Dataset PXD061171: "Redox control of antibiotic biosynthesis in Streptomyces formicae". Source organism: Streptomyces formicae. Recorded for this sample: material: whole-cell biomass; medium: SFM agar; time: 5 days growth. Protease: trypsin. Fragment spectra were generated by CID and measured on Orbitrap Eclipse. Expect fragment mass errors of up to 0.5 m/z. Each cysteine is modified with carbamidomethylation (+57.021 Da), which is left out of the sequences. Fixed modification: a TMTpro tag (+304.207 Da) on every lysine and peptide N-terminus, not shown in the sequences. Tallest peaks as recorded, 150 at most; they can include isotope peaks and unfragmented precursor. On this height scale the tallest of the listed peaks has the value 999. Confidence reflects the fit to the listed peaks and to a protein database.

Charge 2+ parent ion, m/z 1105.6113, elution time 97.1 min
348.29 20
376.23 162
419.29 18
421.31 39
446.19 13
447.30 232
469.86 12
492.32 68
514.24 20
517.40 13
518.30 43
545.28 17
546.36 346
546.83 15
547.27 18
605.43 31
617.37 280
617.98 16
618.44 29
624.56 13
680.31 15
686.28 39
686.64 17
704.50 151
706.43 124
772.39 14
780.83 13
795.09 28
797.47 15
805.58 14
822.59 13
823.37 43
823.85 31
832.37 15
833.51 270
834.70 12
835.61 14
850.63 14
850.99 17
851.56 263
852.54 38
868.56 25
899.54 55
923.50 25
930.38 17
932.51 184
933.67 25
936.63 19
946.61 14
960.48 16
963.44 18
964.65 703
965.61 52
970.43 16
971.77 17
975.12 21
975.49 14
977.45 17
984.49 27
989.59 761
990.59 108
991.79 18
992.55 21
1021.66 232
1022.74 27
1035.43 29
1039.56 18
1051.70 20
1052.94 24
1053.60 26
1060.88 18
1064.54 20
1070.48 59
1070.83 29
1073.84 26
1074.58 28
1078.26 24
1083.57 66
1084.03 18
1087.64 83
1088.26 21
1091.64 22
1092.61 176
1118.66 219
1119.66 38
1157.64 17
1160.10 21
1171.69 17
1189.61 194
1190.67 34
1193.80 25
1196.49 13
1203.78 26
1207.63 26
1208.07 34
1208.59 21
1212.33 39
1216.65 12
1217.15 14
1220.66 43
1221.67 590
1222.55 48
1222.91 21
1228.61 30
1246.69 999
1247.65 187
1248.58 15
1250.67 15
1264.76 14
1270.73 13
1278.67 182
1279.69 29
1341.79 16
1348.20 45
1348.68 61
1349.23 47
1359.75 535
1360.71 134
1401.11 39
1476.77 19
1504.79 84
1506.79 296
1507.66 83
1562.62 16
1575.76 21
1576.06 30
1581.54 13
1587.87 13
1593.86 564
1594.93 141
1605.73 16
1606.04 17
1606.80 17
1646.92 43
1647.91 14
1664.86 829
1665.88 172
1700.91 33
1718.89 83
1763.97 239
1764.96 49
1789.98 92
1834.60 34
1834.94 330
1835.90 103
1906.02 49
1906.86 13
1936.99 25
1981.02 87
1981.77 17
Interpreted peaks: [(348.29, "a1"), (376.23, "b1"), (421.31, "y3"), (447.30, "b2"), (492.32, "y4"), (518.30, "a3"), (546.36, "b3"), (605.43, "y5"), (617.37, "b4"), (704.50, "b5"), (706.43, "y6"), (833.51, "b6-H2O"), (834.70, "b6-H2O+i"), (851.56, "b6"), (852.54, "b6+i"), (932.51, "y8"), (933.67, "y8+i"), (964.65, "b7"), (965.61, "b7+i"), (989.59, "y9"), (990.59, "y9+i"), (1021.66, "b8"), (1022.74, "b8+i"), (1074.58, "b9-H2O"), (1092.61, "b9"), (1118.66, "y10"), (1119.66, "y10+i"), (1189.61, "y11"), (1190.67, "y11+i"), (1203.78, "b10-H2O"), (1221.67, "b10"), (1222.55, "b10+i"), (1228.61, "y12-H2O"), (1246.69, "y12"), (1247.65, "y12+i"), (1278.67, "b11"), (1279.69, "b11+i"), (1359.75, "y13"), (1360.71, "y13+i"), (1504.79, "b13"), (1506.79, "y14"), (1507.66, "y14+i"), (1575.76, "y15-H2O"), (1593.86, "y15"), (1594.93, "y15+i"), (1646.92, "y16-H2O"), (1664.86, "y16"), (1665.88, "y16+i"), (1700.91, "b15-H2O"), (1718.89, "b15"), (1763.97, "y17"), (1764.96, "y17+i"), (1789.98, "b16"), (1834.94, "y18"), (1835.90, "y18+i"), (1936.99, "b17")]
Best candidate: AAVASFLGAEGPETIAFVR - confident
PTMs: only the fixed ones | Calculated monoisotopic mass: 2209.2068 Da | Explained intensity: 83% | Bond coverage: 16 of 18 | Measured neutral mass: 2209.208 Da